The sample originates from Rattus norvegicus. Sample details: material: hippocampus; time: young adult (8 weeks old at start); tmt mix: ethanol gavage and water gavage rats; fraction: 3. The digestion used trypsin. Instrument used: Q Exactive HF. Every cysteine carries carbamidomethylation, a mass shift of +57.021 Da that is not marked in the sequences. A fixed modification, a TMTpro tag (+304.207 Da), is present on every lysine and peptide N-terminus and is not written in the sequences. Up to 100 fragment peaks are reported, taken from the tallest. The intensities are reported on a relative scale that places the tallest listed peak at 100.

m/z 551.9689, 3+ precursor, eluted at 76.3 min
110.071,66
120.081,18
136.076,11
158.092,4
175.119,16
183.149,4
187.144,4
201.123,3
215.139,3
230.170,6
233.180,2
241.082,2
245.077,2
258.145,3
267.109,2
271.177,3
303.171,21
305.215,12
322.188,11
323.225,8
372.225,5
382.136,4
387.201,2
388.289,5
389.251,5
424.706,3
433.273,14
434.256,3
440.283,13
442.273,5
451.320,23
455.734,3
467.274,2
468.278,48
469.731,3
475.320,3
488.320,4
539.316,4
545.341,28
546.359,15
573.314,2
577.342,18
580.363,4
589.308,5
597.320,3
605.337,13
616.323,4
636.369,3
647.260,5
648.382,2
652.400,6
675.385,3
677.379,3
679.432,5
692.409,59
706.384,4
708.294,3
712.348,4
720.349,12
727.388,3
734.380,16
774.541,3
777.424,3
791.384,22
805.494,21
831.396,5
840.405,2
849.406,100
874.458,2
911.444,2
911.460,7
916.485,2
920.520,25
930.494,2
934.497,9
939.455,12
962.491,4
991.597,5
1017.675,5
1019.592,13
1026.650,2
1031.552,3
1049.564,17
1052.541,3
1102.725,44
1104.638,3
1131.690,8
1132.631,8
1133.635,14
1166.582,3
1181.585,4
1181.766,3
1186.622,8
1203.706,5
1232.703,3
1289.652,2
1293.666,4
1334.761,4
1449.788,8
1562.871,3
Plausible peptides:
  YHEDIFGVTLR: confident
Formula: C70[13C]7H117N17[15N]2O21; Calculated monoisotopic mass: 1652.8847 Da; Matched intensity: 60%; Measured neutral mass: 1652.885 Da
Explained peaks: 110.071: H immonium | 120.081: F immonium | 136.076: Y immonium | 158.092: y_1-NH3 | 175.119: y_1 | 187.144: internal TL-CO | 201.123: internal VT | 215.139: internal TL | 245.077: internal ED | 258.145: internal GVT | 267.109: internal HE | 271.177: y_2-NH3 | 303.171: b_2++ | 305.215: tag ion | 372.225: y_3-NH3 | 382.136: internal HED | 389.251: y_3 | 440.283: a_1 | 468.278: b_1 | 488.320: y_4 | 545.341: y_5 | 577.342: a_2 | 605.337: b_2 | 675.385: y_6-NH3 | 692.409: y_6 | 706.384: a_3 | 734.380: b_3 | 805.494: y_7 | 831.396: b_4-H2O | 849.406: b_4 | 920.520: y_8 | 934.497: a_5 | 962.491: b_5 | 1031.552: y_9-H2O | 1049.564: y_9 | 1166.582: b_7 | 1186.622: y_10